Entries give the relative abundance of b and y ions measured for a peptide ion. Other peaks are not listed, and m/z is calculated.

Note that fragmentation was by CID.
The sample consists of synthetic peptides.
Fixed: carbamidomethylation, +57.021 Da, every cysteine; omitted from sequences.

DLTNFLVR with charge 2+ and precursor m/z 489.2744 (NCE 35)
{803.430, 16} [b7+]|{749.430, 100} [y6+]|{704.361, 15} [b6+]|{648.383, 35} [y5+]|{591.277, 14} [b5+]|
{534.340, 21} [y4+]|{444.209, 6} [b4+]|{431.761, 6} [y7++]|{387.271, 27} [y3+]|{375.219, 18} [y6++]|
{330.166, 19} [b3+]|{274.187, 31} [y2+]|{229.118, 36} [b2+]|{175.119, 19} [y1+]

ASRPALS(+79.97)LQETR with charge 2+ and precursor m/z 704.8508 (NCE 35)
{1234.583, 2} [b11+]|{1133.535, 11} [b10+]|{1094.524, 32} [y9+]|{1004.492, 4} [b9+]|{997.471, 7} [y8+]|
{926.434, 3} [y7+]|{876.434, 2} [b8+]|{813.350, 13} [y6+]|{669.332, 8} [y11++]|{646.352, 100} [y5+]|
{625.816, 12} [y10++]|{617.795, 1} [b11++]|{596.352, 17} [b6+]|{567.271, 3} [b10++]|{547.766, 2} [y9++]|
{533.268, 13} [y4+]|{502.750, 4} [b9++]|{499.239, 7} [y8++]|{483.267, 4} [b5+]|{438.721, 5} [b8++]|
{412.230, 3} [b4+]|{407.179, 3} [y6++]|{405.209, 7} [y3+]|{382.179, 2} [b7++]|{315.178, 26} [b3+]|
{298.679, 2} [b6++]|{276.167, 23} [y2+]

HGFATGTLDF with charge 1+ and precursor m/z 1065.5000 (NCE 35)
{928.441, 9} [y9+]|{900.421, 100} [b9+]|{871.420, 11} [y8+]|{785.394, 38} [b8+]|{724.351, 8} [y7+]|
{672.310, 12} [b7+]|{653.314, 5} [y6+]|{571.262, 6} [b6+]|{552.266, 1} [y5+]|{514.241, 8} [b5+]|
{495.245, 2} [y4+]|{413.193, 8} [b4+]|{342.156, 4} [b3+]

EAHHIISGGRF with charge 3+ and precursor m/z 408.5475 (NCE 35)
{636.346, 5} [y6+]|{588.289, 5} [b5+]|{529.778, 1} [b10++]|{523.262, 100} [y5+]|{512.278, 8} [y9++]|
{475.205, 2} [b4+]|{443.748, 6} [y8++]|{436.230, 18} [y4+]|{394.706, 4} [b7++]|{379.209, 4} [y3+]|
{375.219, 2} [y7++]|{351.190, 18} [b6++]|{338.146, 4} [b3+]|{318.677, 8} [y6++]|{294.648, 2} [b5++]|
{262.135, 8} [y5++]

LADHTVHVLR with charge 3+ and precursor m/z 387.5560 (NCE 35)
{724.446, 4} [y6+]|{637.330, 4} [b6+]|{623.399, 3} [y5+]|{524.330, 100} [y4+]|{488.770, 62} [y8++]|
{437.214, 4} [b4+]|{431.256, 25} [y7++]|{362.727, 4} [y6++]|{312.203, 2} [y5++]|{300.155, 4} [b3+]|
{288.203, 11} [y2+]|{262.669, 15} [y4++]|{185.128, 11} [b2+]|{175.119, 8} [y1+]

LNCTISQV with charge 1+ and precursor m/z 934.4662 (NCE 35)
{821.382, 17} [y7+]|{817.387, 100} [b7+]|{707.339, 25} [y6+]|{689.329, 20} [b6+]|{602.297, 78} [b5+]|
{547.309, 8} [y5+]|{489.213, 16} [b4+]|{446.261, 5} [y4+]|{388.165, 6} [b3+]|{333.177, 4} [y3+]

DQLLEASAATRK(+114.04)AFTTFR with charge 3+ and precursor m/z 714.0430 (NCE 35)
{1156.596, 4} [b11+]|{1013.047, 1} [y17++]|{1000.495, 6} [b10+]|{984.526, 12} [y7+]|{983.505, 17} [b17++]|
{949.018, 48} [y16++]|{909.971, 4} [b16++]|{899.447, 7} [b9+]|{859.447, 1} [b15++]|{835.934, 81} [y14++]|
{828.410, 6} [b8+]|{808.923, 5} [b14++]|{771.413, 100} [y13++]|{757.373, 5} [b7+]|{742.388, 11} [y6+]|
{735.389, 34} [b13++]|{699.870, 7} [b12++]|{692.378, 11} [y11++]|{671.351, 32} [y5+]|{670.341, 28} [b6+]|
{656.860, 36} [y10++]|{621.341, 13} [y9++]|{599.304, 13} [b5+]|{578.801, 4} [b11++]|{570.817, 11} [y8++]|
{524.283, 17} [y4+]|{492.767, 2} [y7++]|{470.261, 15} [b4+]|{423.235, 6} [y3+]|{357.177, 40} [b3+]|
{322.187, 3} [y2+]|{244.093, 39} [b2+]

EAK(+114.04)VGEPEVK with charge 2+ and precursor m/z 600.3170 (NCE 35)
{1053.521, 7} [b9+]|{999.547, 2} [y8+]|{954.453, 7} [b8+]|{757.409, 65} [y7+]|{728.357, 14} [b6+]|
{658.341, 100} [y6+]|{542.293, 19} [b4+]|{535.796, 7} [y9++]|{500.277, 48} [y8++]|{472.277, 85} [y4+]|
{443.225, 31} [b3+]|{246.181, 13} [y2+]